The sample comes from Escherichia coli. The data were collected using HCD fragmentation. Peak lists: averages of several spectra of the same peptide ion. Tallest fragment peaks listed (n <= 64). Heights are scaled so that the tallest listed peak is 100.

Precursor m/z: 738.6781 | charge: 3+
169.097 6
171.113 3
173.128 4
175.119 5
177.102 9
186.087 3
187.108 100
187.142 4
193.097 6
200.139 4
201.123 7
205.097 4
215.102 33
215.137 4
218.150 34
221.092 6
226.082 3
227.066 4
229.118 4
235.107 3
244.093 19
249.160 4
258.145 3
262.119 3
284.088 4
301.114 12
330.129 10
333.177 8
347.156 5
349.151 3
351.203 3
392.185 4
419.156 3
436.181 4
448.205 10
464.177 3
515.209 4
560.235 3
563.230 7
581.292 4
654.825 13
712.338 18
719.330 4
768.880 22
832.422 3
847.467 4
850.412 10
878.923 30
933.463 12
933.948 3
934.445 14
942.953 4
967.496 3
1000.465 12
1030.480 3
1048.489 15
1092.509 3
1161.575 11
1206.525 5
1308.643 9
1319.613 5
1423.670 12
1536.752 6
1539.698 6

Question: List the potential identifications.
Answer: DVDQGYLDFLDTLRN(deam)DDAK - very high

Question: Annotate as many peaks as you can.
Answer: a2 = 187.11, y2 = 218.15, b2 = 215.10, y15^2+ = 878.92, y13^2+ = 768.88, internal DQ = 244.09, y12^2+ = 712.34, y9 = 1048.49, y16-NH3^2+ = 934.45, y11^2+ = 654.83, internal DQG = 301.11, y12 = 1423.67, y8 = 933.46, y17^2+ = 1000.47, y10 = 1161.58, y4 = 448.21, b3 = 330.13, y14^2+ = 850.41, y11 = 1308.64, y3 = 333.18, y5 = 563.23, y2-NH3 = 201.12, internal GY = 221.09, y13 = 1536.75, internal GY-CO = 193.10, internal TL = 215.14, internal TL-CO = 187.14, y10^2+ = 581.29, b5 = 515.21, internal LD = 229.12, internal YLD = 392.19, y2-H2O = 200.14, y6 = 719.33, y16^2+ = 942.95, internal DQGY = 464.18, y16-H2O^2+ = 933.95, internal QG = 186.09, y7 = 832.42, internal QGY = 349.15, y9-H2O = 1030.48

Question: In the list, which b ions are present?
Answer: b2, b3 and b5.

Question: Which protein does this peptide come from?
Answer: Amidophosphoribosyltransferase (purF, P0AG16), residues 470 to 488.